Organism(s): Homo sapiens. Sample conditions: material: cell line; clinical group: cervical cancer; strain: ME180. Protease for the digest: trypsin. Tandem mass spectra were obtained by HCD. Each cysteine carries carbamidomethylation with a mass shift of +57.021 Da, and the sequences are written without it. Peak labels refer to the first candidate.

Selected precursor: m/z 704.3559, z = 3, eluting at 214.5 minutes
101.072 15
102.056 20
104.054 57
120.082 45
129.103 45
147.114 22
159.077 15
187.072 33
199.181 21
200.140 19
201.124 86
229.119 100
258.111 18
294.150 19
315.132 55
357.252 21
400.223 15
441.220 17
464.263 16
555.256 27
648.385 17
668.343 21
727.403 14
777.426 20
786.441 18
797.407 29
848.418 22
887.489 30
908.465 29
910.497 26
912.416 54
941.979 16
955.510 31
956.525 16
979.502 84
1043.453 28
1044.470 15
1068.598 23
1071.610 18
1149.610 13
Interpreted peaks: 147.11 y1 +K, 294.15 y2 +M[+15.9949], 441.22 y3 +F, 555.26 y4 +N, 668.34 y5 +I, 912.42 y7 +DE, 1043.45 y8 +M, 941.98 y16^2+, 229.12 b2 +VE, 955.51 b9, 1068.60 b10 +L, 129.10 y1-H2O, 848.42 y7-CH4SO, 201.12 a2, 200.14 internal AK, 102.06 Imm-E, 104.05 Imm-M, 120.08 Imm-F
First choice: VELEAKVDALMDEINFM[+15.9949]K
Certainty: almost certain, 99%
PTMs: oxidation on M17
Formula: C92H151N21O31S2
Calculated mass: 2110.0326 Da
Mass error: +6.3 ppm
Share of listed intensity explained: 55%
Cleavages seen: 9 of 17
Order not fixed by the main ion series: V1-E2, L3-A9, D12-E13
Probably mixed in: DAAGIAMEAIAFAR, 2+, precursor 703.86. Ions: 187.07 b2, 258.11 b3, 315.13 b4, 464.26 y4, 648.39 y6, 777.43 y7, 908.47 y8, 979.50 y9, 1149.61 y11